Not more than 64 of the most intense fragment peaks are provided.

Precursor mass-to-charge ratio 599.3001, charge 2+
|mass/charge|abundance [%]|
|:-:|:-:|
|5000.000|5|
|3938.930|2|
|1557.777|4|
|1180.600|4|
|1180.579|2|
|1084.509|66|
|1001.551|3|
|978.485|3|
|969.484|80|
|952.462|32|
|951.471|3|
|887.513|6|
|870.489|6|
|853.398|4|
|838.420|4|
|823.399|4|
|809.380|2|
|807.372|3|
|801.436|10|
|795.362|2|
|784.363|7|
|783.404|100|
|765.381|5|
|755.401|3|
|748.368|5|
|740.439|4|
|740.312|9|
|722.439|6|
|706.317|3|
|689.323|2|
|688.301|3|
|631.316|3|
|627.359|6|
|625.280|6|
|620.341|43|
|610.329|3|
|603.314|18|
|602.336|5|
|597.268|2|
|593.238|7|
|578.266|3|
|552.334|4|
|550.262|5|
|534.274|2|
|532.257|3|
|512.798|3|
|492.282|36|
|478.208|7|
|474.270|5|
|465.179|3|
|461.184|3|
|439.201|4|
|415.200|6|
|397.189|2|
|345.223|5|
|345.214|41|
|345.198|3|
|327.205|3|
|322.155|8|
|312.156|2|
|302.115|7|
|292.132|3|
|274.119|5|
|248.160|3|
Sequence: LDWYQFPTK
Assignment confidence: very high, 99%
Other contenders: n/a
Modifications: none
Calculated monoisotopic mass: 1196.5866 Da
Precursor mass error: -0.8 ppm
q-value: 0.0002
Residues whose order the peaks leave open: T8-K9
Peaks accounted for:
| m/z | ion |
|---|---|
| 248.160 | y2 |
| 274.119 | int DW-CO |
| 292.132 | int YQ |
| 302.115 | int DW |
| 327.205 | y3-H2O |
| 345.214 | y3 |
| 397.189 | b3-H2O |
| 415.200 | b3 |
| 439.201 | int YQF |
| 465.179 | int DWY |
| 474.270 | y4-H2O |
| 478.208 | int WYQ |
| 492.282 | y4 |
| 578.266 | b4 |
| 593.238 | int DWYQ |
| 602.336 | y5-H2O |
| 603.314 | y5-NH3 |
| 620.341 | y5 |
| 625.280 | int WYQF |
| 688.301 | b5-H2O |
| 706.317 | b5 |
| 783.404 | y6 |
| 853.398 | b6 |
| 951.471 | y7-H2O |
| 952.462 | y7-NH3 |
| 969.484 | y7 |
| 1084.509 | y8 |

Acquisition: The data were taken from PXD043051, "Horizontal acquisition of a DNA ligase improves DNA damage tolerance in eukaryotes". The sample analysed here came from Adineta vaga. Recorded for this sample: material: whole animal soluble protein extract. Enzymatic digestion was performed using trypsin. These spectra were measured on timsTOF Pro.